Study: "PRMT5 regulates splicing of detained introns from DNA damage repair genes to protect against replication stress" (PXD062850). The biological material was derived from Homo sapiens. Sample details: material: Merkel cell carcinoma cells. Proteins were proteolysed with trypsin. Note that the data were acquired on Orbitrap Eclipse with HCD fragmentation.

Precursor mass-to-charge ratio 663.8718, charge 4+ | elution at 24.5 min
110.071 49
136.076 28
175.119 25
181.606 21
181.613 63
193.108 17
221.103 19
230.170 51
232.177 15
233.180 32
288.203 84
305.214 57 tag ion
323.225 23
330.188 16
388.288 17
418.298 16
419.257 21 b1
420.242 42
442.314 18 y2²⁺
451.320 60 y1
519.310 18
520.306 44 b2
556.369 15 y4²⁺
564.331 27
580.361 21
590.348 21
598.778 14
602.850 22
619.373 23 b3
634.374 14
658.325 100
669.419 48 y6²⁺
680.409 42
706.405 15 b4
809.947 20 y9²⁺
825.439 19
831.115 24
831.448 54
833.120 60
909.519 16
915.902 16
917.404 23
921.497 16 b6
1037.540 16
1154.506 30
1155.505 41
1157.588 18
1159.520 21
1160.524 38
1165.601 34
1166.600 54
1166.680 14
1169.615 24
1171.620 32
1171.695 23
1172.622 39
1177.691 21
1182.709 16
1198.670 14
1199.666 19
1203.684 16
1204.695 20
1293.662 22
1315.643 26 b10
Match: (+304.21)-NTVSQSISGDPEIDK(+304.21)K(+304.21) plus a sodium ion in place of a proton (+21.982 Da), site not determined - probable
Source protein: Eukaryotic translation initiation factor 2A (EIF2A, Q9BY44); Taxon: Homo sapiens; Precursor neutral mass: 2651.458 Da